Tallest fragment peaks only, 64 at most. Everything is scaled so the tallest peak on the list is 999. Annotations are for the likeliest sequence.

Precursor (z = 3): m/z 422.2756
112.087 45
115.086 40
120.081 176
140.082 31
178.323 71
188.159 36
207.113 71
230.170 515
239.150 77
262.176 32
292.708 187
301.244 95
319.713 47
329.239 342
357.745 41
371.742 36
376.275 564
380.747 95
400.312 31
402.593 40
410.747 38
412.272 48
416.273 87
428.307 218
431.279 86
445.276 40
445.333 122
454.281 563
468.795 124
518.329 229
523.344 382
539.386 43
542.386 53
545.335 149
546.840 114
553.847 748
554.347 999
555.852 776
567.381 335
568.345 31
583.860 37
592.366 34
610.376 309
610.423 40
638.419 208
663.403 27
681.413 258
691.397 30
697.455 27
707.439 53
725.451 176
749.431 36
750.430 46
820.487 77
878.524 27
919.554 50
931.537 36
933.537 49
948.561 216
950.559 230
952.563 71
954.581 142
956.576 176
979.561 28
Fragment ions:
m/z 112.087: immonium R-NH3
m/z 120.081: immonium F
m/z 230.170: cleaved tag
m/z 262.176: y2^2+
m/z 292.708: b3^2+
m/z 301.244: a1
m/z 319.713: b4-NH3^2+
m/z 329.239: b1
m/z 371.742: b5^2+
m/z 376.275: y1
m/z 400.312: a2
m/z 410.747: y5-NH3^2+
m/z 416.273: p-H2O^3+
m/z 428.307: b2
m/z 445.276: b6^2+
m/z 468.795: y6^2+
m/z 523.344: y2
m/z 567.381: b3-NH3
m/z 592.366: y3-H2O
m/z 610.376: y3
m/z 638.419: b4-NH3
m/z 663.403: y4-H2O
m/z 681.413: y4
m/z 725.451: b5-NH3
m/z 820.487: y5-NH3
m/z 919.554: y6-NH3
Candidates:
1) [+229.1629]-VVRASFK[+229.1629] | 99%
Elemental formula: C53[13C]8H103N13[15N]2O13
Mass error: -1.5 ppm
Share of listed intensity explained: 44%
Bond coverage: 6 of 6
Protein match: Carbonic anhydrase 3 (Ca3, P16015)
Residues: 254-260
Order taken from the database: none

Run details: The sample is from Mus musculus. Conditions of this sample: strain: C57BL/6J; material: quadriceps muscle; extract: TiO2 phosphopeptide enrichment (acetyl-lysine flow-through); sex: female; mixed groups: young, aged, aged + Corylin, pooled reference. Proteins were cut into peptides with trypsin. Instrument for these spectra: Orbitrap Fusion Lumos.